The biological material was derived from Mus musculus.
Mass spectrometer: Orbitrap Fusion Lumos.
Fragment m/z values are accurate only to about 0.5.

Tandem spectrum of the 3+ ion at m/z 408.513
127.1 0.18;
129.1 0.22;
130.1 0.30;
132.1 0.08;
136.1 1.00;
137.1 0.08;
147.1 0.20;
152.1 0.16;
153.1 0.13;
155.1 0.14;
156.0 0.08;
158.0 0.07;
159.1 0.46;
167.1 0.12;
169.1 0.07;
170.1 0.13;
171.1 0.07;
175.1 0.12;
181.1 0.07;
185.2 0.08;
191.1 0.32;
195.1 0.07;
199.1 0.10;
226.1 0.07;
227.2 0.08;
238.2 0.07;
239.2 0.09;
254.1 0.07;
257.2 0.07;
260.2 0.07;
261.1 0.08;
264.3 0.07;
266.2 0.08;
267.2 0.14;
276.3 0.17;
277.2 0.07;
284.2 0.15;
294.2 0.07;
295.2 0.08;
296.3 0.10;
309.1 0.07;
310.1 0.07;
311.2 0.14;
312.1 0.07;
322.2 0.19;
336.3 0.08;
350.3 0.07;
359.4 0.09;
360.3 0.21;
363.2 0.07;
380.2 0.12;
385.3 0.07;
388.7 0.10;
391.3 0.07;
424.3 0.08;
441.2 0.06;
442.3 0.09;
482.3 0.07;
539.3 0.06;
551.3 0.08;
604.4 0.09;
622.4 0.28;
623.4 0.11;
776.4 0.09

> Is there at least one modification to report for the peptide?
Yes. On the peptide: phosphorylation on S6.

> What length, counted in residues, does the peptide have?
It contains 10 residues.

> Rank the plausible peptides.
YWGPAS(ph)PTHK [99%]

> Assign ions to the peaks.
147.1 -> y1, 284.2 -> y2, 385.3 -> y3, 482.3 -> y4, 350.3 -> b2, 539.3 -> b9(2+), 129.1 -> y1-H2O, 130.1 -> y1-NH3, 266.2 -> y2-H2O, 551.3 -> y5-H3PO4, 276.3 -> y5-H3PO4(2+), 622.4 -> y6-H3PO4, 776.4 -> y8-H3PO4, 388.7 -> y8-H3PO4(2+), 322.2 -> a2, 267.2 -> y2-NH3 or y7-H2O(3+), 136.1 -> immonium Y, 159.1 -> immonium W, 623.4 -> y6-H3PO4+i

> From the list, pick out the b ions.
b2 and b9.

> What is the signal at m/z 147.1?
Assignment for m/z 147.1: y1, i.e. the last residue (K), charge 1+.

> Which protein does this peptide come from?
Epidermal growth factor receptor kinase substrate 8-like protein 2 (Eps8l2, Q99K30), residues 568 to 577.